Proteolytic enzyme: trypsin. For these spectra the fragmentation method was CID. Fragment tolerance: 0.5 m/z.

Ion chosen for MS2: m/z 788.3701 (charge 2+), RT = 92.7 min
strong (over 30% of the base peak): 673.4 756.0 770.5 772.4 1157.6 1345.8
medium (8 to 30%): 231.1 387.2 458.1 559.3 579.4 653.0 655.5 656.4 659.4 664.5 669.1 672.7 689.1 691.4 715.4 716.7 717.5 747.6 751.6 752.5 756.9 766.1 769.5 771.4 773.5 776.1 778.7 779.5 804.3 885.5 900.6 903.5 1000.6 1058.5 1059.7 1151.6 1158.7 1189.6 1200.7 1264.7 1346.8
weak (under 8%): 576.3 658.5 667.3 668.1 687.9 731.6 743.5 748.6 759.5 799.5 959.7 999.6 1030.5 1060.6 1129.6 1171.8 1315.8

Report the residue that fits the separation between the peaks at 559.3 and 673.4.
The gap is 114.1, which matches asparagine (N), residue mass 114.0.

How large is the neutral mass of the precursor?
Applying (m/z − 1.00728) × 2 yields 1574.726 Da.

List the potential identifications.
M[Oxidation]LDAEDIVNTARPD
Posterior probability: 99%

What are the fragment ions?
673.4 is y6+ | 1345.8 is b12+ | 772.4 is y7+ | 903.5 is b8+ | 779.5 is p-H2O++ | 1346.8 is b12+ iso1 | 1000.6 is y9+ | 559.3 is y5+ | 387.2 is y3+ | 804.3 is b7+ | 1189.6 is b11+ | 691.4 is b6+ | 885.5 is y8+ or b8-H2O+ | 655.5 is y6-H2O+ | 1200.7 is y11+ | 231.1 is y2+ | 773.5 is y7+ iso1 | 658.5 is y12++ | 1315.8 is y12+ | 576.3 is b5+ | 999.6 is b9-H2O+ | 1129.6 is y10+

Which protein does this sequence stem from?
Alpha-actinin-4 (ACTN4, O43707), residues 240 to 253.

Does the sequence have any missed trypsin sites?
No missed cleavages.

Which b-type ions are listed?
b5, b6, b7, b8, b11 and b12.